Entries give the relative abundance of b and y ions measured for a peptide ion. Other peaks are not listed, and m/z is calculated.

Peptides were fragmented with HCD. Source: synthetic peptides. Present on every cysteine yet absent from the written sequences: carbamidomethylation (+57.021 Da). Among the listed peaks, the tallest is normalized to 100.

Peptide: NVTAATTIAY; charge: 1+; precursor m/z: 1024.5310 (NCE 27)
214.12 : 33% <b2>
253.12 : 6% <y2>
315.17 : 22% <b3>
366.20 : 4% <y3>
386.20 : 41% <b4>
457.24 : 100% <b5>
558.29 : 51% <b6>
568.30 : 6% <y5>
659.34 : 31% <b7>
710.37 : 12% <y7>
772.42 : 27% <b8>
843.46 : 22% <b9>

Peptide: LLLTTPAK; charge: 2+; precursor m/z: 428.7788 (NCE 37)
147.11 : 18% <y1>
218.15 : 14% <y2>
227.18 : 20% <b2>
315.20 : 100% <y3>
416.25 : 18% <y4>
517.30 : 12% <y5>
630.38 : 25% <y6>
743.47 : 6% <y7>

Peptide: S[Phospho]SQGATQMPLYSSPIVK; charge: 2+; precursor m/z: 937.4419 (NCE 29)
147.11 : 4% <y1>
246.18 : 6% <y2>
383.10 : 6% <b3>
440.12 : 7% <b4>
456.32 : 19% <y4>
502.29 : 1% <y9++>
511.15 : 3% <b5>
543.35 : 11% <y5>
612.20 : 1% <b6>
630.38 : 16% <y6>
740.26 : 2% <b7>
793.45 : 12% <y7>
810.43 : 3% <y15++>
906.53 : 3% <y8>
1003.58 : 100% <y9>
1134.62 : 33% <y10>
1262.68 : 15% <y11>
1363.73 : 27% <y12>
1434.77 : 7% <y13>
1491.79 : 22% <y14>

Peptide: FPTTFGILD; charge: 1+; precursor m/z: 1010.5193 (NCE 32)
245.13 : 61% <b2>
247.13 : 40% <y2>
346.18 : 56% <b3>
447.22 : 100% <b4>
564.30 : 18% <y5>
594.29 : 42% <b5>
651.31 : 97% <b6>
665.35 : 11% <y6>
764.40 : 96% <b7>
863.45 : 32% <y8>
877.48 : 24% <b8>

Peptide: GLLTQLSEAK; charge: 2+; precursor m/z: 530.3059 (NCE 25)
147.11 : 5% <y1>
171.11 : 30% <b2>
218.15 : 10% <y2>
284.20 : 22% <b3>
338.19 : 3% <y6++>
347.19 : 6% <y3>
385.24 : 12% <b4>
388.71 : 8% <y7++>
434.22 : 20% <y4>
445.25 : 40% <y8++>
501.80 : 2% <y9++>
513.30 : 4% <b5>
547.31 : 24% <y5>
626.39 : 4% <b6>
675.37 : 35% <y6>
713.42 : 2% <b7>
776.41 : 100% <y7>
842.46 : 1% <b8>
889.50 : 49% <y8>

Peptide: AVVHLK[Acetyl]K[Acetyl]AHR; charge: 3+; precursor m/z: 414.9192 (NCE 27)
171.11 : 17% <b2>
175.12 : 8% <y1>
270.18 : 1% <b3>
312.18 : 7% <y2>
362.22 : 4% <y5++>
383.21 : 10% <y3>
407.24 : 2% <b4>
418.76 : 14% <y6++>
430.77 : 1% <b7++>
487.29 : 72% <y7++>
520.32 : 4% <b5>
536.82 : 100% <y8++>
553.32 : 11% <y4>
586.36 : 21% <y9++>
690.43 : 4% <b6>
723.43 : 13% <y5>
836.51 : 21% <y6>
860.54 : 1% <b7>

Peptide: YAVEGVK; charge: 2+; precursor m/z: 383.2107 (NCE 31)
147.11 : 30% <y1>
235.11 : 33% <b2>
246.18 : 10% <y2>
303.20 : 48% <y3>
432.25 : 38% <y4>
531.31 : 82% <y5>
602.35 : 100% <y6>

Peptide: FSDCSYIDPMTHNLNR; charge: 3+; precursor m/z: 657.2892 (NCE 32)
175.12 : 10% <y1>
235.11 : 21% <b2>
289.16 : 5% <y2>
327.18 : 7% <y5++>
350.13 : 10% <b3>
377.70 : 9% <y6++>
402.25 : 6% <y3>
443.22 : 6% <y7++>
491.75 : 100% <y8++>
510.17 : 2% <b4>
516.29 : 19% <y4>
549.26 : 23% <y9++>
597.20 : 1% <b5>
605.80 : 14% <y10++>
653.35 : 27% <y5>
687.34 : 15% <y11++>
730.85 : 18% <y12++>
754.40 : 29% <y6>
760.26 : 2% <b6>
810.87 : 8% <y13++>
868.38 : 10% <y14++>
885.44 : 9% <y7>
911.90 : 10% <y15++>
982.49 : 80% <y8>
988.37 : 2% <b8>
1097.52 : 31% <y9>
1210.60 : 12% <y10>
1373.66 : 3% <y11>
1460.70 : 2% <y12>